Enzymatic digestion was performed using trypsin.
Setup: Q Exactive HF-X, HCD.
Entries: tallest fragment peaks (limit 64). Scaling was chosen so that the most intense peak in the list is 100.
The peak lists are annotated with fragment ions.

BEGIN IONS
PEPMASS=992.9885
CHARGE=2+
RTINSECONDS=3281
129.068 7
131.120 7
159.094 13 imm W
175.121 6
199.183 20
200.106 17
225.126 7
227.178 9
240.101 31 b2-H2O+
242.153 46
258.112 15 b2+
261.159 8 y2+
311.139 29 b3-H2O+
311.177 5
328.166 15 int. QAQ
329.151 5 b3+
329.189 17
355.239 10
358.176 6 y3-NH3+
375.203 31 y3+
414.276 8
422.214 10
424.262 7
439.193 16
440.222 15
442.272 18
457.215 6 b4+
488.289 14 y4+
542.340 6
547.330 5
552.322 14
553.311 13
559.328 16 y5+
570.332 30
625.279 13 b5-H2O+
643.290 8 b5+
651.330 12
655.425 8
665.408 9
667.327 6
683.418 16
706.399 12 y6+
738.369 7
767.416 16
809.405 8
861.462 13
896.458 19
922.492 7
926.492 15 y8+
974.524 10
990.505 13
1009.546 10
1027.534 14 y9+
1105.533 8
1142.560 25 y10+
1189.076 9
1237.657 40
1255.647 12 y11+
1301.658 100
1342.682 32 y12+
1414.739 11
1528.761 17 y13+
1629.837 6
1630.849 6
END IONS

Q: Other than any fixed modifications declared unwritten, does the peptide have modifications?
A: No reportable modification.

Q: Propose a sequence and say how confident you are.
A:
1) EQAQWSIDTGYFAINNK [very strong]
Apparently also in the isolation window: IQIGSALPVDEPLTM(+15.99)EVR [z=2] - y1+ 175.121, b2+ 242.153, b3+ 355.239, b6+ 570.332, b7+ 683.418, y7+ 861.462, y8+ 990.505, y9+ 1105.533, y11+ 1301.658, y12+ 1414.739, y15+ 1629.837